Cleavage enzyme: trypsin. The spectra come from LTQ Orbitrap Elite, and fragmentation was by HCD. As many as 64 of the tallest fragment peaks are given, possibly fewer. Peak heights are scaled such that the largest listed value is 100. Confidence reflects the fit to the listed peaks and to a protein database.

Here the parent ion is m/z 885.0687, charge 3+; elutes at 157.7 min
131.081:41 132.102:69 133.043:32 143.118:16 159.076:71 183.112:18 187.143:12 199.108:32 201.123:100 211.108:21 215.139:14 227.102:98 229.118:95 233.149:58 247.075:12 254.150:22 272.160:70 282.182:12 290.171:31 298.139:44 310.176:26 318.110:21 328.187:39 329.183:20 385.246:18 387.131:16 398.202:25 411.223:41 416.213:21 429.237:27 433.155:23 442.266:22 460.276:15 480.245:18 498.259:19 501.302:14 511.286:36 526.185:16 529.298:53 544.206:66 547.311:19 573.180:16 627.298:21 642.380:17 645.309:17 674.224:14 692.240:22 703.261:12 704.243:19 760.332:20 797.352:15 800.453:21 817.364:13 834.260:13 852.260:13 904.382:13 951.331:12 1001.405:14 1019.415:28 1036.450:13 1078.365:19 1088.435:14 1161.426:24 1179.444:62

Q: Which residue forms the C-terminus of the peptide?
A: Leucine or isoleucine (L/I).

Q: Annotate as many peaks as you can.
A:
132.102	y1
233.149	y2
290.171	y3
460.276	y5
547.311	y6
229.118	b2
328.187	b3
429.237	b4
645.309	b6
760.332	b7
817.364	b8
904.382	b9
1019.415	b10
1179.444	b11
215.139	y2-H2O
272.160	y3-H2O
385.246	y4-H2O
442.266	y5-H2O
529.298	y6-H2O
642.380	y7-H2O
800.453	y9-H2O
211.108	b2-H2O
310.176	b3-H2O
411.223	b4-H2O
498.259	b5-H2O
627.298	b6-H2O
1001.405	b10-H2O
1161.426	b11-H2O
201.123	a2
131.081	int GT-CO
159.076	int GT
199.108	int PE-CO
227.102	int PE
247.075	int MD
298.139	int PEA
318.110	int AMD
329.183	int GIGT
387.131	int C[Carbamidomethyl]PE
433.155	int TSED
544.206	int PEAMD
133.043	Imm-C(cam)

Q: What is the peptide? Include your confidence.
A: EVVTSEDGSDC[Carbamidomethyl]PEAMDLGTLSGIGTL (0.99)

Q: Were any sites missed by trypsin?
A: No site was missed.

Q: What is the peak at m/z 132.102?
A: m/z 132.102, ion y1, the last residue (L), charge 1+.